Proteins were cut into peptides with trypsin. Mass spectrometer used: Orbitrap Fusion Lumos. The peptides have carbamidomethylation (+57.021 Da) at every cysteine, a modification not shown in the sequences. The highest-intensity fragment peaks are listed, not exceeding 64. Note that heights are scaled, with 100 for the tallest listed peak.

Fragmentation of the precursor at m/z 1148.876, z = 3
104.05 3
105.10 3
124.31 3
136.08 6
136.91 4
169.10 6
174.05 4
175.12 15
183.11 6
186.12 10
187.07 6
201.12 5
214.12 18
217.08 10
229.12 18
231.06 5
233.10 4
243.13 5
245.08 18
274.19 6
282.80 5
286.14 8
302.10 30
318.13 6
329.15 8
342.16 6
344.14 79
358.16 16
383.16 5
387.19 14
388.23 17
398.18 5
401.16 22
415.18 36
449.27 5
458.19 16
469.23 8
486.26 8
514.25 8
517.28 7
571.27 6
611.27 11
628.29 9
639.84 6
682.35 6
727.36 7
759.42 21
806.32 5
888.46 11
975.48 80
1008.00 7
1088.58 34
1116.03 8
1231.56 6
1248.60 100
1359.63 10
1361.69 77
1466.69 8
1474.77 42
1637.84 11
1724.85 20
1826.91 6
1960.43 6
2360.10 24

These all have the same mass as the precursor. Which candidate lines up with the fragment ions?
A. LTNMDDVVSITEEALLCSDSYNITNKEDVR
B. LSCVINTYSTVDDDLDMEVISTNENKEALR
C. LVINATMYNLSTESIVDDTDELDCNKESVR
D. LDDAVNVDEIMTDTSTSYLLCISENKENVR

Choice D (LDDAVNVDEIMTDTSTSYLLCISENKENVR). Per candidate, the matched b and y ions number 3 for A, 2 for B, 2 for C and 20 for D.

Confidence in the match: very strong, 99%
Explained peaks: 1248.60 -> y10; 975.48 -> y8; 344.14 -> b3; 1361.69 -> y11; 1474.77 -> y12; 415.18 -> b4; 1088.58 -> y9; 302.10 -> internal-DDA; 401.16 -> internal-DDAV; 759.42 -> y6; 1724.85 -> y14; 229.12 -> b2; 214.12 -> internal-VN; 245.08 -> internal-DE; 388.23 -> y3; 358.16 -> internal-DEI; 458.19 -> internal-NVDE; 175.12 -> y1; 387.19 -> a4; 611.27 -> b6-17; 888.46 -> y7; 1637.84 -> y13; 217.08 -> internal-TD; 186.12 -> internal-VN-28; 1359.63 -> y23^2; 628.29 -> b6; 329.15 -> internal-NVD; 286.14 -> internal-DAV; 514.25 -> b5; 486.26 -> a5; 517.28 -> y4; 727.36 -> b7; 1231.56 -> y10-17; 187.07 -> internal-DA; 318.13 -> internal-TDT; 136.08 -> Imm-Y; 274.19 -> y2; 201.12 -> a2; 243.13 -> internal-EI; 231.06 -> internal-DD; 233.10 -> internal-MT; 104.05 -> Imm-M